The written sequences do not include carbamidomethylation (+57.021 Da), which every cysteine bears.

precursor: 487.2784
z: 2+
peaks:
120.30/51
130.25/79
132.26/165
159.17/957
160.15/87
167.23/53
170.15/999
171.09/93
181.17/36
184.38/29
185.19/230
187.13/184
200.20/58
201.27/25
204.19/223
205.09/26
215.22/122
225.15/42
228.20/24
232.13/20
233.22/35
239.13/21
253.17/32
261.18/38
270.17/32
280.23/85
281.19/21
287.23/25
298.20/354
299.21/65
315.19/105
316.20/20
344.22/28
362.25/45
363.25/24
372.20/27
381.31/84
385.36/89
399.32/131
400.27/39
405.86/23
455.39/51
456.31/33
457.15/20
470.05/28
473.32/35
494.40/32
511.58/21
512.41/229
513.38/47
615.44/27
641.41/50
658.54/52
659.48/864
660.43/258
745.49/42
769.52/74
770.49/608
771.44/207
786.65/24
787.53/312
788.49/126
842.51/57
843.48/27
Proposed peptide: WQFLTLR[Label:13C(6)15N(4)] (confidence 0.99)
Modified residues: a heavy SILAC label on R7
Formula: C41[13C]6H70N8[15N]4O10
Calculated mass: 972.5421 Da
Mass error: +0.2 ppm
Explained intensity: 47%
Cleavages seen: 5 of 6
From protein: Leucine--tRNA ligase, cytoplasmic (LARS1, Q9P2J5)
Taxon: Homo sapiens
Precursor neutral mass: 972.542 Da
Peak annotations: 185.19 -> y1+ | 399.32 -> y3+ | 512.41 -> y4+ | 659.48 -> y5+ | 787.53 -> y6+ | 315.19 -> b2+ | 167.23 -> y1-H2O+ | 280.23 -> y2-H2O+ | 381.31 -> y3-H2O+ | 494.40 -> y4-H2O+ | 641.41 -> y5-H2O+ | 769.52 -> y6-H2O+ | 770.49 -> y6-NH3+ | 385.36 -> y6-H2O++ | 287.23 -> a2+ | 298.20 -> y2+ or b2-NH3+ | 400.27 -> y3+ isotope | 513.38 -> y4+ isotope | 660.43 -> y5+ isotope | 788.49 -> y6+ isotope

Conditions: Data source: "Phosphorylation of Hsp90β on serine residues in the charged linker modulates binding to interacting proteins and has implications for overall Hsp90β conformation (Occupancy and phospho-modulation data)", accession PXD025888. Species: Homo sapiens. These spectra were measured on Orbitrap Fusion. Fragment masses are of low resolution, good to about 0.5 m/z.